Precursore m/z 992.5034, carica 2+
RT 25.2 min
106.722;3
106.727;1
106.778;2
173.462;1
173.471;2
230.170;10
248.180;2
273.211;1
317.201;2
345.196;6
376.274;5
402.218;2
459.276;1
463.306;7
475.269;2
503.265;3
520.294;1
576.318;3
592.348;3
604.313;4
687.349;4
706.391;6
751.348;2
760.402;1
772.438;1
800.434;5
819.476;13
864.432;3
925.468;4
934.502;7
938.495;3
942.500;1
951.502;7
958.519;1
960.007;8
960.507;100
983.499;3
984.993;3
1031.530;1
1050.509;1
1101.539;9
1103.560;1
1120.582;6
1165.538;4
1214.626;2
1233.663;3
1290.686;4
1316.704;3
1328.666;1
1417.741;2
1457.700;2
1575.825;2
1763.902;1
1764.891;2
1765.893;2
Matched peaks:
m/z 376.274: y1
m/z 463.306: y2
m/z 592.348: y3
m/z 706.391: y4
m/z 819.476: y5
m/z 934.502: y6
m/z 1120.582: y7
m/z 1233.663: y8
m/z 345.196: b1
m/z 402.218: b2
m/z 503.265: b3
m/z 604.313: b4
m/z 751.348: b5
m/z 864.432: b6
m/z 1050.509: b7
m/z 1165.538: b8
m/z 1103.560: y7-17
m/z 1316.704: y9-64
m/z 1417.741: y10-64
m/z 1575.825: y12-64
m/z 687.349: b5-64
m/z 800.434: b6-64
m/z 1101.539: b8-64
m/z 1214.626: b9-64
m/z 1328.666: b10-64
m/z 1457.700: b11-64
m/z 317.201: a1
m/z 475.269: a3
m/z 576.318: a4
m/z 960.507: precursor-64^2
m/z 983.499: precursor-18^2
m/z 230.170: cleaved tag
Peptide: (tmt)-DGTTM(ox)LWDLNESK(tmt) [99%]
Calculated monoisotopic mass: 1983.0025 Da; Precursor mass error: -5.2 ppm; Bond coverage: 12 of 12; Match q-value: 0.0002; From protein: Putative guanine nucleotide-binding protein (CTHT_0047160, G0S9U0); Protein positions: 213-225; Species: Chaetomium thermophilum

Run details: organism=Thermochaetoides thermophila. Recorded for this sample: strain: CGMCC 3.17990; material: mycelium; medium: CCM medium; time: 3 days growth; temperature: 30, 50 and 55 °C mixed in one TMT set; fraction: 14. enzyme=trypsin. Fragmentation by HCD; spectra measured on Q Exactive Plus.